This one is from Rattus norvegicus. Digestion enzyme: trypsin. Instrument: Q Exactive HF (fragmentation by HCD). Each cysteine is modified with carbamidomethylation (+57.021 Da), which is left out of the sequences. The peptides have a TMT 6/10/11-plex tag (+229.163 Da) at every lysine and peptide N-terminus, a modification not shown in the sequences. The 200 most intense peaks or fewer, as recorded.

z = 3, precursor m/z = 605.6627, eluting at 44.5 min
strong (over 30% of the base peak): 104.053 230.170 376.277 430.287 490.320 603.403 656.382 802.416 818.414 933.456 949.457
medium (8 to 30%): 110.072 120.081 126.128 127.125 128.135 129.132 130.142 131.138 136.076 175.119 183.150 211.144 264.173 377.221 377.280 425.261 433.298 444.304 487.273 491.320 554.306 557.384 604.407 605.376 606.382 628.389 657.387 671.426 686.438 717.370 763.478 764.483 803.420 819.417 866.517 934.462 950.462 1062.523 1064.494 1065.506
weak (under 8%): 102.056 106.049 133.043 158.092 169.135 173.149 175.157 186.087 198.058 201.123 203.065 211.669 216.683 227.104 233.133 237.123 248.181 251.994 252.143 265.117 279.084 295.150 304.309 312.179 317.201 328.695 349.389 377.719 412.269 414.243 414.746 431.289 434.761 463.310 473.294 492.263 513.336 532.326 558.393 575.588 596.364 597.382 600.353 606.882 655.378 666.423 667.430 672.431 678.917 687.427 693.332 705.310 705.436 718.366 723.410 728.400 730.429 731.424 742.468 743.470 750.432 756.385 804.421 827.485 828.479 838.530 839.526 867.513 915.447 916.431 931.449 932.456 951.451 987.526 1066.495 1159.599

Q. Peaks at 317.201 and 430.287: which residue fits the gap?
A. For a gap of 113.086, the match is leucine or isoleucine (L/I), with residue mass 113.084.

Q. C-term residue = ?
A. Arginine (R).

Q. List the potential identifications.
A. SLPEPLMTYELHR
Posterior probability: 99%

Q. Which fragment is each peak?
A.
102.056	imm(E)
104.053	imm(M)
110.072	imm(H)
126.128	tag reporter
127.125	tag reporter
128.135	tag reporter
129.132	tag reporter
130.142	tag reporter
131.138	tag reporter
136.076	imm(Y)
158.092	y1-NH3
175.119	y1
230.170	cleaved tag
295.150	y2-NH3
312.179	y2
317.201	b1
425.261	y3
430.287	b2
431.289	b2 isotope
554.306	y4
628.389	a4
656.382	b4
657.387	b4 isotope
717.370	y5
818.414	y6
819.417	y6 isotope
838.530	a6
839.526	a6 isotope
866.517	b6
931.449	y7-H2O
932.456	y7-H2O isotope
949.457	y7
950.462	y7 isotope
1159.599	y9